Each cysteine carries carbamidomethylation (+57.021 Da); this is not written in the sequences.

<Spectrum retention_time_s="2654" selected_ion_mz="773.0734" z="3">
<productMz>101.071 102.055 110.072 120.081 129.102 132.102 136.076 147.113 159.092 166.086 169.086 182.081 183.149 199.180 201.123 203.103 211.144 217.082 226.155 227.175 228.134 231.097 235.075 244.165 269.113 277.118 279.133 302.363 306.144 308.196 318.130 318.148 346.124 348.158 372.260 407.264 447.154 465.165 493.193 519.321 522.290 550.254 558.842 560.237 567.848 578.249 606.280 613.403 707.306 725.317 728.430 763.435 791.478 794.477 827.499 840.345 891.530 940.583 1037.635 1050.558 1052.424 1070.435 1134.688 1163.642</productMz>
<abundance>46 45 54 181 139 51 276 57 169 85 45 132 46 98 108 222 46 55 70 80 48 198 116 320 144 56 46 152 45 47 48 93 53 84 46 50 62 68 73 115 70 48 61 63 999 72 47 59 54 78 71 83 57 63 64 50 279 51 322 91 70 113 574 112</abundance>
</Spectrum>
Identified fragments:
* 147.11 = y1+ +K
* 244.17 = y2+ +P
* 372.26 = y3+ +K
* 613.40 = y5+ +QL
* 728.43 = y6+ +D
* 827.50 = y7+ +V
* 940.58 = y8+ +L
* 1037.64 = y9+ +P
* 519.32 = y9++
* 1134.69 = y10+ +P
* 567.85 = y10++
* 231.10 = b2+ +TE
* 318.13 = b3+ +S
* 465.17 = b4+ +M[+15.9949]
* 578.25 = b5+ +L
* 725.32 = b6+ +F
* 1070.44 = b9+ +ETD
* 129.10 = y1-H2O+
* 226.16 = y2-H2O+
* 558.84 = y10-H2O++
* 447.15 = b4-H2O+
* 560.24 = b5-H2O+
* 707.31 = b6-H2O+
* 1052.42 = b9-H2O+
* 203.10 = a2+
* 550.25 = a5+
* 183.15 = IP-CO internal
* 211.14 = IP internal
* 217.08 = ES internal
* 235.08 = SM[+15.9949] internal
* 277.12 = FE internal
* 308.20 = IPP internal
* 346.12 = ETD internal
* 348.16 = SM[+15.9949]L internal
* 407.26 = PPLV internal
* 493.19 = FETD internal
* 522.29 = PPLVD internal
* 101.07 = immonium Q
* 102.06 = immonium E
* 120.08 = immonium F
Peptide call: TESM[+15.9949]LFETDIPPLVDQLKPK
Estimated probability: 99%
Mods: oxidation on M4
Error: +2.6 ppm
Bonds covered: 15 of 19
Neutral mass: 2316.198 Da
Specificity: one end was not made by the enzyme

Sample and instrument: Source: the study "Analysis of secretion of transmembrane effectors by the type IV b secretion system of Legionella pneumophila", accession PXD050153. Species of origin: Legionella pneumophila. The digest was prepared with trypsin. MS instrument: Q Exactive | fragmentation: HCD.